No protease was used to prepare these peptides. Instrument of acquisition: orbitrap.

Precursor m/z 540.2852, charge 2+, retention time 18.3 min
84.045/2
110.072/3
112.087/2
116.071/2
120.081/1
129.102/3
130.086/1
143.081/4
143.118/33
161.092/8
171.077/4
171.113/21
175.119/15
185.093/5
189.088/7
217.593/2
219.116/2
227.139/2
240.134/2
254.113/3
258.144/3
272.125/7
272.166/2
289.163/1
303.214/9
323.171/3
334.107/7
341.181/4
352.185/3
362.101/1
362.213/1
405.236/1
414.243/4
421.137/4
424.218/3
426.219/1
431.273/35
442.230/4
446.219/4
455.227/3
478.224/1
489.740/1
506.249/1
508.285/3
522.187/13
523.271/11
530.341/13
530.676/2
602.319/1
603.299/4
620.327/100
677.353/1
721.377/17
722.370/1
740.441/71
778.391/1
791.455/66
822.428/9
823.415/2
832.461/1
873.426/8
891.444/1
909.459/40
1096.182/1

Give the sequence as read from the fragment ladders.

Precursor (2+) at m/z 540.2852: neutral mass 1078.556 Da.

y series read C-terminus first; origin at water plus a proton (19.018):
y1 175.119: +156.101 = R
y2 289.163: +114.044 = N
y3 426.219: +137.056 = H
y4 523.271: +97.052 = P
y5 620.327: +97.056 = P
y6 721.377: +101.050 = T
y7 822.428: +101.051 = T
y8 909.459: +87.031 = S
MH+ exceeds the last y ion by 170.10, corresponding to possibly A + V, or G + L/I (order not shown)

b series, N-terminal residue first, counted from a proton (1.007):
b2 171.113: +170.106 = possibly A + V, or G + L/I (order not shown)
b3 258.144: +87.031 = S

Putting the steps together: (170.106 Da)STTPPHNR. This is not a full sequence.

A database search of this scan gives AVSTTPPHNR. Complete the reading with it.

Gap 170.106 -> AV (170.106)
The whole peptide comes to 1078.552 Da, against 1078.556 measured.

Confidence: almost certain, 99%
Ions assigned: 175.119 y1 +R, 289.163 y2 +N, 426.219 y3 +H, 523.271 y4 +P, 620.327 y5 +P, 721.377 y6 +T, 822.428 y7 +T, 909.459 y8 +S, 455.227 y8(2+), 171.113 b2 +AV, 258.144 b3 +S, 506.249 y4-17, 603.299 y5-17, 352.185 y6-18(2+), 891.444 y8-18, 446.219 y8-18(2+), 240.134 b3-18, 341.181 b4-18, 442.230 b5-18, 143.118 a2, 161.092 ST-28 internal, 171.077 ST-18 internal, 189.088 ST internal, 110.072 imm H, 112.087 imm R-17